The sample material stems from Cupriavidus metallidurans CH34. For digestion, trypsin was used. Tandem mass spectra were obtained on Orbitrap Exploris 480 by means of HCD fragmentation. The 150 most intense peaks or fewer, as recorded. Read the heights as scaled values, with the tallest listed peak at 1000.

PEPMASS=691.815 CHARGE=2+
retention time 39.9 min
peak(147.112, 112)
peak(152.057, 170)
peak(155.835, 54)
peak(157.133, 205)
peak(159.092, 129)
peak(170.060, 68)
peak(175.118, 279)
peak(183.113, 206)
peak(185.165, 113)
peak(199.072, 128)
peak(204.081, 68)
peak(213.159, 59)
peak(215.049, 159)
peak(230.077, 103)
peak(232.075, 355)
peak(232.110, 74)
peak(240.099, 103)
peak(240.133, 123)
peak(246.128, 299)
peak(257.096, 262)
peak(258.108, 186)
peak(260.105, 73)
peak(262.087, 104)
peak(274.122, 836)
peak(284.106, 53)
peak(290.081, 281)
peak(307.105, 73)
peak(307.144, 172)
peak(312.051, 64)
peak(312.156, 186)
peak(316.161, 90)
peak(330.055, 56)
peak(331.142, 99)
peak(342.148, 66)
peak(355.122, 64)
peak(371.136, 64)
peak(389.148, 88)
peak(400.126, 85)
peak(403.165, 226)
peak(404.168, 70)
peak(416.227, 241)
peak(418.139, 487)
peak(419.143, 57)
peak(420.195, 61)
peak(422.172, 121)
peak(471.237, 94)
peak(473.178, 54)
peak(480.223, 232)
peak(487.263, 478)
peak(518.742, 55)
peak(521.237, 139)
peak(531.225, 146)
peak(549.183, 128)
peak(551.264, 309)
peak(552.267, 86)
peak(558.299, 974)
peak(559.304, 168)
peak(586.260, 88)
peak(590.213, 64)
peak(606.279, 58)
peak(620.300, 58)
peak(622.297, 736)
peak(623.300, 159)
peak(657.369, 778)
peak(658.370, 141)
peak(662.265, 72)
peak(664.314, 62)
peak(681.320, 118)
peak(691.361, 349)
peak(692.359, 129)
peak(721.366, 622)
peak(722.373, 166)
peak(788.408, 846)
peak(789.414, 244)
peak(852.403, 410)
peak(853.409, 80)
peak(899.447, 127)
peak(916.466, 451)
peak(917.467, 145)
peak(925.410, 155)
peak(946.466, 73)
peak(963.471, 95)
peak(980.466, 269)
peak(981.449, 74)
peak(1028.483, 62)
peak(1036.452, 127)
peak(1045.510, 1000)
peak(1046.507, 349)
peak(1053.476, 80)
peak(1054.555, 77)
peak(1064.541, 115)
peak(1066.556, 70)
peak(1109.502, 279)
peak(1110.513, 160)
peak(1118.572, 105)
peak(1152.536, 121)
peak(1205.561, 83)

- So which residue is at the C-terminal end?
  Arginine, i.e. R.

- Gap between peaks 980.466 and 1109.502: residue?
  The observed gap, 129.036, agrees with the residue mass of glutamate (E), 129.043.

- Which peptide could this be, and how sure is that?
  LC[Carbamidomethyl]EQMVAAGTM[Oxidation]R
Confidence: 99%

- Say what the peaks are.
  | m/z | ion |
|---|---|
| 1045.51 | y10-CH4SO |
| 558.30 | y6-CH4SO |
| 788.41 | y8-CH4SO |
| 274.12 | b2 |
| 657.37 | y7-CH4SO |
| 622.30 | y6 |
| 721.37 | y7 |
| 418.14 | internal C[Carbamidomethyl]EQ |
| 487.26 | y5-CH4SO |
| 916.47 | y9-CH4SO |
| 852.40 | y8 |
| 1046.51 | y10-CH4SO isotope |
| 551.26 | y5 |
| 246.13 | a2 |
| 1109.50 | y10 |
| 175.12 | y1 |
| 980.47 | y9 |
| 789.41 | y8-CH4SO isotope |
| 416.23 | y4-CH4SO |
| 480.22 | y4 |
| 403.17 | b3 |
| 559.30 | y6-CH4SO isotope |
| 722.37 | y7 isotope |
| 1110.51 | y10 isotope |
| 623.30 | y6 isotope |
| 531.23 | b4 |
| 917.47 | y9-CH4SO isotope |
| 658.37 | y7-CH4SO isotope |
| 549.18 | internal C[Carbamidomethyl]EQM |
| 389.15 | internal EQM |
| 552.27 | y5 isotope |
| 400.13 | internal C[Carbamidomethyl]EQ-H2O |
| 853.41 | y8 isotope |
| 662.27 | b5 |
| 404.17 | b3 isotope |
| 371.14 | internal EQM-H2O |
| 419.14 | internal C[Carbamidomethyl]EQ isotope |
Probably mixed in: AC[Carbamidomethyl]VQSSMVVDC[Carbamidomethyl]K, charge 2, m/z 692.31; its peaks: y1 147.11, b2 232.08, y2 307.14, b3 331.14, y3 422.17, y4 521.24, y8 925.41, y9 1053.48, y10 1152.54